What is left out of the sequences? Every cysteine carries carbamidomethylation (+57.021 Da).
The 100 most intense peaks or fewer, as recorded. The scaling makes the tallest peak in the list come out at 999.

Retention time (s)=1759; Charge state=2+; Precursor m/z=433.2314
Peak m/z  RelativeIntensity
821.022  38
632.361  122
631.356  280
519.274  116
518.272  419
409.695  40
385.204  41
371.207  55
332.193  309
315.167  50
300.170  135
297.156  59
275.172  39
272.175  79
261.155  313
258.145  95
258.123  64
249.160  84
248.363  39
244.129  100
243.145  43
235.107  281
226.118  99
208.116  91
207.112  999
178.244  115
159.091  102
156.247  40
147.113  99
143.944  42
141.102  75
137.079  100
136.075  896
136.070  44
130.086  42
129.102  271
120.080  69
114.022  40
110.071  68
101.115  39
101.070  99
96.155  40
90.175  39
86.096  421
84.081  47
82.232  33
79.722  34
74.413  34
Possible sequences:
#1 AYIWANK [99%]
Formula: C42H60N10O10
Error: -1.3 ppm
Share of listed intensity explained: 80%
Neutral mass: 864.448 Da
Residues whose order the peaks leave open: A1-Y2
Peaks accounted for: 147.113 is y1, 261.155 is y2, 332.193 is y3, 518.272 is y4, 631.356 is y5, 235.107 is b2, 129.102 is y1-H2O, 130.086 is y1-NH3, 243.145 is y2-H2O, 244.129 is y2-NH3, 315.167 is y3-NH3, 207.112 is a2, 258.123 is int. WA, 272.175 is int. IW-CO, 300.170 is int. IW, 371.207 is int. IWA, 84.081 is imm(K-NH3), 86.096 is imm(L/I), 136.075 is imm(Y), 159.091 is imm(W), 137.079 is imm(Y) 13C, 208.116 is a2 13C, 519.274 is y4 13C, 632.361 is y5 13C

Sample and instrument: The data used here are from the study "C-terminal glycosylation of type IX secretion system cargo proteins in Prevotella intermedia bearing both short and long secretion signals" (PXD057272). The sample analysed here came from Prevotella intermedia ATCC 25611 = DSM 20706. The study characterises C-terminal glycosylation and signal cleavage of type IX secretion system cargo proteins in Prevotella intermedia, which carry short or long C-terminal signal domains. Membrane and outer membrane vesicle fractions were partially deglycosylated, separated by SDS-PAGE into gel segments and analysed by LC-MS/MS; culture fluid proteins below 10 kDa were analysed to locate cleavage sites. The sample: strain: ATCC 25611; medium: brain-heart infusion and tryptic soy broth with hemin, vitamin K and cysteine; time: 24 h growth. The digestion used trypsin. MS instrument: Orbitrap Fusion Lumos.